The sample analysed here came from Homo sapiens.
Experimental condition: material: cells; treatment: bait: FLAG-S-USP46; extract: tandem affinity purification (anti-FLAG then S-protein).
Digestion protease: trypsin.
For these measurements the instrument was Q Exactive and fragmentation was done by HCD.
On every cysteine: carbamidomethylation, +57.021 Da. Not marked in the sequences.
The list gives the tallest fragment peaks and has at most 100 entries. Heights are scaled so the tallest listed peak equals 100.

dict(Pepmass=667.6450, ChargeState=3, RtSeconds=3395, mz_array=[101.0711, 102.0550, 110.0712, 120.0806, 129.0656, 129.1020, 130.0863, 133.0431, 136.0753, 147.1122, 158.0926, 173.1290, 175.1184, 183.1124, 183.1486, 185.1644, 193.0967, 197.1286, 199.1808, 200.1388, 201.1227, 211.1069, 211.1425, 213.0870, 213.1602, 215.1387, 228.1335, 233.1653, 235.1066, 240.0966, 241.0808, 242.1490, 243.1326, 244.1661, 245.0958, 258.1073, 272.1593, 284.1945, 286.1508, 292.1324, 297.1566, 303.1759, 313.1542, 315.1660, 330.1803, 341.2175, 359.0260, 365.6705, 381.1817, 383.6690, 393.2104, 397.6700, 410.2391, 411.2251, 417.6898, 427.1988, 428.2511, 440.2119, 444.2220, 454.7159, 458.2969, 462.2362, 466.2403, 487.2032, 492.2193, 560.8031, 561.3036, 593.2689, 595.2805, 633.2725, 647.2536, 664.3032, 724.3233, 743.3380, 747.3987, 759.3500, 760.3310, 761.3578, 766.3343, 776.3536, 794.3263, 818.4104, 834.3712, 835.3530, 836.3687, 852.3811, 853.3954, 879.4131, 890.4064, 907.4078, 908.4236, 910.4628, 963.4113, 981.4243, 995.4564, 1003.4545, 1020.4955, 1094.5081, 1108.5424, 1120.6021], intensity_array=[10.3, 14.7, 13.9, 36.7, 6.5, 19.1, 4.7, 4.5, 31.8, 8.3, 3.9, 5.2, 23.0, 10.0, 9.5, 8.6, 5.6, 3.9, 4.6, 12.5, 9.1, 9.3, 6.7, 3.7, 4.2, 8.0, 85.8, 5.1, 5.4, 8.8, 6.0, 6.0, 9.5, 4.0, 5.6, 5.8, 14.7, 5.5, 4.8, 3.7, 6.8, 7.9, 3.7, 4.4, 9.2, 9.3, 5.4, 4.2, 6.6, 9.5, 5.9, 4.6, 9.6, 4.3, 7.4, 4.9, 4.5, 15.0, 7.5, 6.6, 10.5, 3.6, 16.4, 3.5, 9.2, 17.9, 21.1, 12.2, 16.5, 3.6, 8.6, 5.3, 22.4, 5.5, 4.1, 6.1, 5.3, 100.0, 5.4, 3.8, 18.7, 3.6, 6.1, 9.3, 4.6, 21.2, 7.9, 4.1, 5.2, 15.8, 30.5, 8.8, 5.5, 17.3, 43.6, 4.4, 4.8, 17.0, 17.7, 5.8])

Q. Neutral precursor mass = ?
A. 1999.913 Da [(m/z − 1.00728) × 3].

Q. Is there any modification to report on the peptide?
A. Yes, it carries oxidation on M5.

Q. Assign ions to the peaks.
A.
y1: 175.1184
y2: 303.1759
y3: 466.2403
y4: 595.2805
y5: 724.3233
y6: 852.3811
y7: 981.4243
y8: 1094.5081
b5: 647.2536
b6: 794.3263
b6^2: 397.6700
b7: 907.4078
b8: 1020.4955
y1-NH3: 158.0926
y2-NH3: 286.1508
y6-H2O: 834.3712
y6-NH3: 835.3530
y6-H2O^2: 417.6898
y7-H2O: 963.4113
a6: 766.3343
a7: 879.4131
imm(Q): 101.0711
imm(E): 102.0550
imm(H): 110.0712
imm(F): 120.0806
imm(Y): 136.0753

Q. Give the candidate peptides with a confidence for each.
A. FNHTM[Oxidation]FILEQEEYQR
Certainty: confident
Other candidates: none

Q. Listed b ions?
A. b5, b6, b7 and b8.